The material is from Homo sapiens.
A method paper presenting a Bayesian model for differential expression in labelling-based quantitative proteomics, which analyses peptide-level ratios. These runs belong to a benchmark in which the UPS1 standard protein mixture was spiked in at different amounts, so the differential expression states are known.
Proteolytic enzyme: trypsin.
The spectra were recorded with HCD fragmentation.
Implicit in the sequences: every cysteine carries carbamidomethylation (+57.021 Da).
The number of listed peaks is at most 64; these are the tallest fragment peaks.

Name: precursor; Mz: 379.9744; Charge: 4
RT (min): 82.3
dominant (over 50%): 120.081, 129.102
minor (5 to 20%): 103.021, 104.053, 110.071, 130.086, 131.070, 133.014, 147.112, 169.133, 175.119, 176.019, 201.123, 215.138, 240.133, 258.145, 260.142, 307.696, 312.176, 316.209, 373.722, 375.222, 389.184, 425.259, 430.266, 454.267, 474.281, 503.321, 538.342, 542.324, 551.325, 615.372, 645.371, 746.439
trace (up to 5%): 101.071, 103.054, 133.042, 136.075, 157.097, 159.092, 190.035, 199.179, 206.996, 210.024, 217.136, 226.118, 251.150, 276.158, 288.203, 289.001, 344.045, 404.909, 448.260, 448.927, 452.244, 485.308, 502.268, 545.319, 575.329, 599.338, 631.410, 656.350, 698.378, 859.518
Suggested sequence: [Carbamyl]-LMKEILDKKVEK [99%]
Formula: C67H121N17O20S
Matched intensity: 53%
Backbone bonds with an ion: 10 of 11
Residues whose order the peaks leave open: E4-I5
What each peak is: 104.053 is immonium M; 129.102 is a1; 130.086 is y1-17; 147.112 is y1; 157.097 is b1; 258.145 is y2-18; 260.142 is a2; 276.158 is y2; 307.696 is y5-17^2; 316.209 is y5^2; 373.722 is y6^2; 375.222 is y3; 389.184 is internal-MKE; 430.266 is y7^2; 454.267 is y11^3; 485.308 is y4-18; 502.268 is internal-MKEI; 503.321 is y4; 542.324 is y9-18^2; 551.325 is y9^2; 615.372 is y10^2; 631.410 is y5; 746.439 is y6; 859.518 is y7